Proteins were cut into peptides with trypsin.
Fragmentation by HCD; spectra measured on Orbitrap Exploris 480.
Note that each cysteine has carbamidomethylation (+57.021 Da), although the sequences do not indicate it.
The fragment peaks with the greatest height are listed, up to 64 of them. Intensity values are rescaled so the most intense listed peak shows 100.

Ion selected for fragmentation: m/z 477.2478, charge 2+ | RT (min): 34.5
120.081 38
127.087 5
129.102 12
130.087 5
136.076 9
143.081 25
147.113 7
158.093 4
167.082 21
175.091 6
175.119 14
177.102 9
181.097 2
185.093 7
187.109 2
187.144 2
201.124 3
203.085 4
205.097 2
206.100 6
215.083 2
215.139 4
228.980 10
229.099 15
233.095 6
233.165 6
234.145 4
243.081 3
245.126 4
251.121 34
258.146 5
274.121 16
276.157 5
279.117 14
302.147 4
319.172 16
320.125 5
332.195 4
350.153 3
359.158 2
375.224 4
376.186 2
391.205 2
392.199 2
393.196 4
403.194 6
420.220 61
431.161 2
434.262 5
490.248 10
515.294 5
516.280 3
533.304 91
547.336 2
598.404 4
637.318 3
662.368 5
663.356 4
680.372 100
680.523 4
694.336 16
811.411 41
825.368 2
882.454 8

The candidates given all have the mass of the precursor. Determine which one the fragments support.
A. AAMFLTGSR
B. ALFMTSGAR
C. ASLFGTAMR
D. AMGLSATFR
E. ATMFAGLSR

A, AAMFLTGSR.

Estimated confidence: 0.99
Peak annotations:
* 120.08 = F immonium
* 143.08 = b2
* 158.09 = y1-17
* 175.09 = internal-AM-28
* 175.12 = y1
* 187.14 = internal-LT-28
* 203.09 = internal-AM
* 215.14 = internal-LT
* 245.13 = y2-17
* 251.12 = internal-MF-28
* 274.12 = b3
* 279.12 = internal-MF
* 302.15 = y3-17
* 319.17 = y3
* 350.15 = internal-AMF
* 392.20 = internal-MFL
* 403.19 = y4-17
* 420.22 = y4
* 515.29 = y5-18
* 516.28 = y5-17
* 533.30 = y5
* 662.37 = y6-18
* 680.37 = y6
* 811.41 = y7
* 882.45 = y8